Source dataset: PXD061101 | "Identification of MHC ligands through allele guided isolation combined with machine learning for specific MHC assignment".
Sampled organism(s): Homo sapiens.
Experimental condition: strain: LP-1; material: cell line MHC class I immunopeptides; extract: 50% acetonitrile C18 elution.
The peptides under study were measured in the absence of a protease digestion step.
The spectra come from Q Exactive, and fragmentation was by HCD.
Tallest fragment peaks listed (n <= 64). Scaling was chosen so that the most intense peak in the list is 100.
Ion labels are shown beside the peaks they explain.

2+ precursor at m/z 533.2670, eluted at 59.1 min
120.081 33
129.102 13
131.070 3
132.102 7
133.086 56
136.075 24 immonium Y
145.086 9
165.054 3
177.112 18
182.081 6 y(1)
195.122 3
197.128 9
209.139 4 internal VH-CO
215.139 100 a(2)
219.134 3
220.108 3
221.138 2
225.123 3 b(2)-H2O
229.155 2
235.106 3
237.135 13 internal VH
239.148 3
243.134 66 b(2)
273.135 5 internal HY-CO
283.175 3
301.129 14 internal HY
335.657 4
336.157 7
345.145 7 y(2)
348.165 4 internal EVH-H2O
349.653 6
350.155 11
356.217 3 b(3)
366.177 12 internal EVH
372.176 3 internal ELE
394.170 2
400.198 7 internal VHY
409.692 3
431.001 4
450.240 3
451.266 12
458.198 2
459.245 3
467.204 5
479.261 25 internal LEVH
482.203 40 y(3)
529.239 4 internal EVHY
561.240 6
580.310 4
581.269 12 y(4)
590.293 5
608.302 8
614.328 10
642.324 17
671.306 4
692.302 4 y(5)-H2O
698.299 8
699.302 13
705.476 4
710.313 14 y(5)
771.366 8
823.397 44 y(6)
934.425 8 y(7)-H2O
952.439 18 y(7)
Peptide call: LELEVHYY
Certainty: secure
Mods: none; Elemental formula: C51H72N10O15; Precursor error: +1.5 ppm; Backbone bonds with an ion: 7 of 7; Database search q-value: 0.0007; Protein's organism: Homo sapiens; Residues the ladder does not order: none